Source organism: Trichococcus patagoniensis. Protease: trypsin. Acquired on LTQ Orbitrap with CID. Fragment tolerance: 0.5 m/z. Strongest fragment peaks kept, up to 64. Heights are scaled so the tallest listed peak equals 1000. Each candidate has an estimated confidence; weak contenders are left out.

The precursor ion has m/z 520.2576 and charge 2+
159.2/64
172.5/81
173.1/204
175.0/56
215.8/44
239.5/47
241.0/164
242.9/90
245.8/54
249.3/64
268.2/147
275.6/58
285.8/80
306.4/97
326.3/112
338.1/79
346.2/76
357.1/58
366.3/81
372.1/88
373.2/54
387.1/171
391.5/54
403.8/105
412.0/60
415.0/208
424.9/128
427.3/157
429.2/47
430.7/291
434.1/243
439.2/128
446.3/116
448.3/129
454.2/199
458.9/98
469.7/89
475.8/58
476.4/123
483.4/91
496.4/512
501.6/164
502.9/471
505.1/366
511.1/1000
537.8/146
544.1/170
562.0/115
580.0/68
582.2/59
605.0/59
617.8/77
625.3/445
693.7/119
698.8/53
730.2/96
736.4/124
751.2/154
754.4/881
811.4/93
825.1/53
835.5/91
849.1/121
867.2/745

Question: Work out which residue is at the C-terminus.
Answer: R = arginine.

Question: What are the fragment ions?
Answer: 175.0 y1 | 338.1 y2 | 439.2 y3 | 496.4 y4 | 625.3 y5 | 754.4 y6 | 867.2 y7 | 173.1 b2 | 544.1 b5 | 268.2 b3-H2O | 511.1 prec-H2O(2+)

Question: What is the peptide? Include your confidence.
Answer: TALEEGTYR
Est. probability: 99%
Other contenders: none

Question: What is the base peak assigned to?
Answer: m/z 511.1, ion prec-H2O(2+), the whole peptide after loss of water.

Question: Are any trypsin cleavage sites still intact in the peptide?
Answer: No site was missed.

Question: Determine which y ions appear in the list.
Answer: y1, y2, y3, y4, y5, y6 and y7.

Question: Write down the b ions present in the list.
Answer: b2 and b5.